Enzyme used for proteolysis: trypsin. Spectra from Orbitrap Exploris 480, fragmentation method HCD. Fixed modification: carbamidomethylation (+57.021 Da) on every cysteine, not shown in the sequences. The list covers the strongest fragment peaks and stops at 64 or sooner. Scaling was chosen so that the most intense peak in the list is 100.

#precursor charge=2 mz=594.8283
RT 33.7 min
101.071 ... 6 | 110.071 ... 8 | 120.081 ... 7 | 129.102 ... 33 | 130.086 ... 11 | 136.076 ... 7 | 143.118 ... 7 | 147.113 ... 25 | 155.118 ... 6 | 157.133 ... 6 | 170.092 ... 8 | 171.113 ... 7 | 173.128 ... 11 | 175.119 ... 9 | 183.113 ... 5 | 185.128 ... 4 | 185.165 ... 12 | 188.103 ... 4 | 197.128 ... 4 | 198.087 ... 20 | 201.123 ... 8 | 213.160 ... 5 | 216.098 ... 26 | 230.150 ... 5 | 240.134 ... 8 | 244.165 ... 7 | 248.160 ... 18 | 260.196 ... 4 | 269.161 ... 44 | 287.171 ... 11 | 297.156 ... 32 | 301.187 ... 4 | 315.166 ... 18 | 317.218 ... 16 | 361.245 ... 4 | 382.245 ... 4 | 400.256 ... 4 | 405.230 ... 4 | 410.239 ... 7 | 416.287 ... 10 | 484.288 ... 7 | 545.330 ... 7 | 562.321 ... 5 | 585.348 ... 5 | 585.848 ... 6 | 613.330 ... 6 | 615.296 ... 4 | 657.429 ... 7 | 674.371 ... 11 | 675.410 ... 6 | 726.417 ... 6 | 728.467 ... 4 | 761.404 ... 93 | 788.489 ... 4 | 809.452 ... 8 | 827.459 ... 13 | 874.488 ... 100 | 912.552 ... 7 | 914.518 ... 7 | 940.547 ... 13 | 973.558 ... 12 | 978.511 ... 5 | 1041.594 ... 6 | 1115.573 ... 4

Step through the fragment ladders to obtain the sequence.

The precursor's neutral mass is 1187.642 Da, given m/z 594.8283 and charge 2+.

The y-ion series, read from the C-terminus, with a start of 19.018 (water plus a proton):
y1 147.113: +128.095 = K
y2 260.196: +113.083 = L/I
y3 317.218: +57.022 = G
y4 416.287: +99.069 = V
y5 545.330: +129.043 = E
y6 674.371: +129.041 = E
y7 761.404: +87.033 = S
y8 874.488: +113.084 = L/I
y9 973.558: +99.070 = V
From the end of the y ladder to the whole peptide (MH+): 215.09 = a mass that would fit N + T, or Q + S

Beginning at a proton (1.007), read the b ions from the N-terminus:
b? 216.098: +215.091 = a mass that would fit N + T, or Q + S
b? 315.166: +99.068 = V

These singly charged ions give only part of the sequence: [215.091 Da]VLSEEVGLK. Leu and Ile weigh the same, so both are written L.

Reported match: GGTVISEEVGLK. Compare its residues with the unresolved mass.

The gap of 215.091 is GGT, calculated 215.091.
Whole peptide: calculated 1187.640 Da, measured 1187.642.

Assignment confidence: near certain, 99%
Labelled peaks:
- 147.113: y1+
- 260.196: y2+
- 317.218: y3+
- 416.287: y4+
- 545.330: y5+
- 674.371: y6+
- 761.404: y7+
- 874.488: y8+
- 973.558: y9+
- 216.098: b3+
- 315.166: b4+
- 129.102: y1-H2O+
- 130.086: y1-NH3+
- 198.087: b3-H2O+
- 297.156: b4-H2O+
- 410.239: b5-H2O+
- 188.103: a3+
- 287.171: a4+
- 143.118: GL-CO internal
- 171.113: GL internal
- 173.128: TV-CO internal
- 183.113: TV-H2O internal
- 185.165: VI-CO internal
- 201.123: TV internal
- 213.160: VI internal